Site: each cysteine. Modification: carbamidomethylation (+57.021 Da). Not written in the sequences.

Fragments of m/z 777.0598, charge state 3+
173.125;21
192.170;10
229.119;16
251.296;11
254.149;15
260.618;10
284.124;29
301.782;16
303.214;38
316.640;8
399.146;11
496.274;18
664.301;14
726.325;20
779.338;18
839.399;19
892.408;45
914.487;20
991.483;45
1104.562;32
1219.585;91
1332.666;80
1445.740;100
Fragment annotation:
254.149: b3-H2O
284.124: DPA internal
303.214: y2
399.146: DDPA internal
496.274: PADVL internal
664.301: y5
779.338: y6
892.408: y7
914.487: y16²⁺
991.483: y8
1104.562: y9
1219.585: y10
1332.666: y11
1445.740: y12
Top hit: ASLDDPADVLIDIVLDDMDKR
Est. probability: 99%
PTMs: none
Mass error: +2.4 ppm
Bonds covered: 10 of 20
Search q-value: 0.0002
Protein's organism: Sordaria macrospora

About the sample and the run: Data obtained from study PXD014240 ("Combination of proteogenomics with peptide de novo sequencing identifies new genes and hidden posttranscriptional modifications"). Origin (species): Sordaria macrospora. The sample: strain: R19027 (wild type); genotype: wild type; genome: PRJNA391581; material: mycelium; time: 7 days; medium: BMM liquid medium; method: trypsin digestion, pH 8. Cleavage enzyme: trypsin.